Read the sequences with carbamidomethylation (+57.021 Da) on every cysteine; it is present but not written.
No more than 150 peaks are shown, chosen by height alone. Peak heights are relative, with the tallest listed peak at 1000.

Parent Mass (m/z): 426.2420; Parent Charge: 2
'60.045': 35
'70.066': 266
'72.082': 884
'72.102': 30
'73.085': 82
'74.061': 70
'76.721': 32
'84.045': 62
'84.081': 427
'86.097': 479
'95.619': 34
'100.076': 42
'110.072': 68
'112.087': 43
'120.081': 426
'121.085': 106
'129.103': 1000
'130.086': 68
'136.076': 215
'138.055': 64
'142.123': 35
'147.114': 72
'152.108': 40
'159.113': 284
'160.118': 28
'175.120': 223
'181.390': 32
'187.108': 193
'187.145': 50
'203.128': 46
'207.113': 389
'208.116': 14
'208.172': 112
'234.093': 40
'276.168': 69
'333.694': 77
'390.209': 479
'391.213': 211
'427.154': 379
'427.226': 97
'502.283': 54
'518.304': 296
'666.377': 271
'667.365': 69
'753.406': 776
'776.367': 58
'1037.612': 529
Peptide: VSFKNTR (near certain)
Precursor error: +3.9 ppm; Intensity explained: 41%; Measured neutral mass: 850.469 Da
Identified fragments:
y1 +R 175.120
y2 +T 276.168
y3 +N 390.209
y4 +K 518.304
b2 +VS 187.108
a2 159.113
immonium S 60.045
immonium V 72.082
immonium T 74.061
immonium K-NH3 84.081
immonium R-NH3 112.087
immonium F 120.081
immonium V M+1 73.085
immonium F M+1 121.085
a2 M+1 160.118
y3 M+1 391.213

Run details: The biological source of the sample is Saccharomyces cerevisiae. Sample details: strain: S288C (BY4741); material: cells; extract: anti-MYC immunoprecipitate. The proteins had been digested by trypsin. Run on Q Exactive HF.